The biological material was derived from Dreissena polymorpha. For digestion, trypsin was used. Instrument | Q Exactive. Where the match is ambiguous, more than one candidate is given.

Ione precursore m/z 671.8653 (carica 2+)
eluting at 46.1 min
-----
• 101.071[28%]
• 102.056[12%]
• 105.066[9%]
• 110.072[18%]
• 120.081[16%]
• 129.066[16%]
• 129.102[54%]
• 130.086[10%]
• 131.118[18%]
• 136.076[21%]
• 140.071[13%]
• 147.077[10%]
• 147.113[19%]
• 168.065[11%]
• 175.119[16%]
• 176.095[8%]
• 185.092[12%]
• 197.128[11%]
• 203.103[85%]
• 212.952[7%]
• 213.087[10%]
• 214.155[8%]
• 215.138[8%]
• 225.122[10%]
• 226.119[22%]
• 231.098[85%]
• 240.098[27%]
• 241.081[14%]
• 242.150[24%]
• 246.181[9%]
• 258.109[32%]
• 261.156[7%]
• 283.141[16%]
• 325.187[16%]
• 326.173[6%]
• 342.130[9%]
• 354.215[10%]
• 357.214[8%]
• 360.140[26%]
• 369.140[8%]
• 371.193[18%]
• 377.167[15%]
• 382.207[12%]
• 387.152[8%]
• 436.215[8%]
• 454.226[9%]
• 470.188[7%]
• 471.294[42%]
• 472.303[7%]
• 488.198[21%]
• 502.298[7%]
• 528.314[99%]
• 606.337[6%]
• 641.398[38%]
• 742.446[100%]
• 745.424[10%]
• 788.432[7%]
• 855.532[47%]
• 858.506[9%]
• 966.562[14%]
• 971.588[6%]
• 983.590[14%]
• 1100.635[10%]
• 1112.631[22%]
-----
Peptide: TEEQITLGPQVK (confident, 99%)
Formula: C58H99N15O21
Matched intensity: 75%
Precursor neutral mass: 1341.716 Da
Labelled peaks: 101.071 = immonium Q, 102.056 = immonium E, 129.102 = y1-18, 130.086 = y1-17, 147.113 = y1, 197.128 = internal-IT-18, 203.103 = a2, 213.087 = b2-18, 214.155 = internal-QI-28, 215.138 = internal-IT, 226.119 = internal-PQ, 231.098 = b2, 240.098 = internal-EQ-18, 242.150 = internal-QI, 246.181 = y2, 258.109 = internal-EQ, 283.141 = internal-GPQ, 325.187 = internal-PQV, 342.130 = b3-18, 357.214 = y3-17, 360.140 = b3, 369.140 = internal-EEQ-18, 371.193 = internal-EQI, 382.207 = internal-GPQV, 387.152 = internal-EEQ, 470.188 = b4-18, 471.294 = y4, 488.198 = b4, 528.314 = y5, 641.398 = y6, 742.446 = y7, 855.532 = y8, 966.562 = y9-17, 983.590 = y9, 1112.631 = y10